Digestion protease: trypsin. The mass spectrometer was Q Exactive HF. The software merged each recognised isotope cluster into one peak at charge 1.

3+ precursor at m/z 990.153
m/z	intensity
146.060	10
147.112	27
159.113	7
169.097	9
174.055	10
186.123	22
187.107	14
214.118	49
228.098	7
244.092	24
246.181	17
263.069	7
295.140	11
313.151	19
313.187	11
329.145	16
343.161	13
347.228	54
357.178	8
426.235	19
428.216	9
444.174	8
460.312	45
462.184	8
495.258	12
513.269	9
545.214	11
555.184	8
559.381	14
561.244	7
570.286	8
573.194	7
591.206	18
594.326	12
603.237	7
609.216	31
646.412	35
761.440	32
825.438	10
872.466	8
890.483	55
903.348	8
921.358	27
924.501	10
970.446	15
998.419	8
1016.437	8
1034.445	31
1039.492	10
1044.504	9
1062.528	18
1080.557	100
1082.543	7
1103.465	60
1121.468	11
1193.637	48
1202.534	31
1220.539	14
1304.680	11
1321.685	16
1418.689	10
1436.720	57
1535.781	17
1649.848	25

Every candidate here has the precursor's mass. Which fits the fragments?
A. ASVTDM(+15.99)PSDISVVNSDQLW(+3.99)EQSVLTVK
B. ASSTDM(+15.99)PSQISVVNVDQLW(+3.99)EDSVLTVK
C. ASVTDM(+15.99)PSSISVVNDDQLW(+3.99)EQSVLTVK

B, sequence ASSTDM(+15.99)PSQISVVNVDQLW(+3.99)EDSVLTVK.

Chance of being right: 0.90
Matched peaks: y1 = 147.112 | int SV-28 = 159.113 | int SV-18 = 169.097 | int VN-28 = 186.123 | int SV = 187.107 | int VN = 214.118 | b3-18 = 228.098 | int DQ = 244.092 | y2 = 246.181 | int DM(+15.99) = 263.069 | int PSQ-18 = 295.140 | int PSQ = 313.151 | int VVN = 313.187 | b4-18 = 329.145 | int VDQ = 343.161 | y3 = 347.228 | int DQL = 357.178 | int PSQI = 426.235 | int VNVD = 428.216 | b5-18 = 444.174 | y4 = 460.312 | b5 = 462.184 | int PSQIS = 513.269 | y5 = 559.381 | b6-18 = 591.206 | b6 = 609.216 | y6 = 646.412 | y7 = 761.440 | y8-18 = 872.466 | y8 = 890.483 | b9-18 = 903.348 | b9 = 921.358 | y16^2+ = 924.501 | b10-64 = 970.446 | b10-18 = 1016.437 | b10 = 1034.445 | y9 = 1080.557 | b11-18 = 1103.465 | b11 = 1121.468 | y10 = 1193.637 | b12-18 = 1202.534 | b12 = 1220.539 | y11-17 = 1304.680 | y11 = 1321.685 | y12 = 1436.720 | y13 = 1535.781 | y14 = 1649.848